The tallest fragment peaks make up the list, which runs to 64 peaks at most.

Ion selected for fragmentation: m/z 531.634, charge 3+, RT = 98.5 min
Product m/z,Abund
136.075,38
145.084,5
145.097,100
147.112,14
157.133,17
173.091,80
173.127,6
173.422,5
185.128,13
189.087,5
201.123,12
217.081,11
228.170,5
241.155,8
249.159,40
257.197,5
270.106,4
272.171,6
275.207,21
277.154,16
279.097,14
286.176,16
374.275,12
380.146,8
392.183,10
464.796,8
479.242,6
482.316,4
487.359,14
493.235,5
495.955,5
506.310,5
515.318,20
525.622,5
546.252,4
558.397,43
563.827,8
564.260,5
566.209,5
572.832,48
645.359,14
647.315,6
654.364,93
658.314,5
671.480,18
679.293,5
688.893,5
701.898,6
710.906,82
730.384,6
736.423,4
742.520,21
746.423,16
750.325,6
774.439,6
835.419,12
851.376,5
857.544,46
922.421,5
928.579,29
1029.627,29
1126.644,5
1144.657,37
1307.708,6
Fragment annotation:
y1	147.112
y2	275.207
y3	374.275
y4	487.359
y5	558.397
y6	671.480
y7	742.520
y8	857.544
y9	928.579
y9++	464.796
y10	1029.627
y10++	515.318
y11	1144.657
y11++	572.832
y12	1307.708
y12++	654.364
y13++	710.906
y14++	746.423
b2	173.091
b3	286.176
b5	564.260
b8	851.376
b9	922.421
y2-H2O	257.197
y10-H2O++	506.310
y11-H2O	1126.644
y11-H2O++	563.827
y12-H2O++	645.359
y13-H2O++	701.898
b5-H2O	546.252
a2	145.097
internal AL-CO	157.133
internal AL	185.128
internal DT-CO	189.087
internal DT	217.081
internal VK	228.170
internal LY-CO	249.159
internal LY	277.154
internal YD	279.097
internal YDT	380.146
internal LYD	392.183
immonium Y	136.075
Sequence: TALYDTADAIALVKK
Match probability: 0.99
Other contenders: -
Modified residues: none | Chemical formula: C72H121N17O23 | Theoretical neutral mass: 1591.8821 Da | Share of listed intensity explained: 88% | Bond coverage: 14 of 14 | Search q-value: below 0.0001 | Neutral mass: 1591.880 Da | Residues the ladder does not order: none

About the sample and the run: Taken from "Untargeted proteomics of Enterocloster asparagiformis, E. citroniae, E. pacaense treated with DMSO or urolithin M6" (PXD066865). The sample: material: cell lysate; treatment: vehicle (DMSO); time: 4 h. Protease for the digest: trypsin. Instrument | Orbitrap Fusion.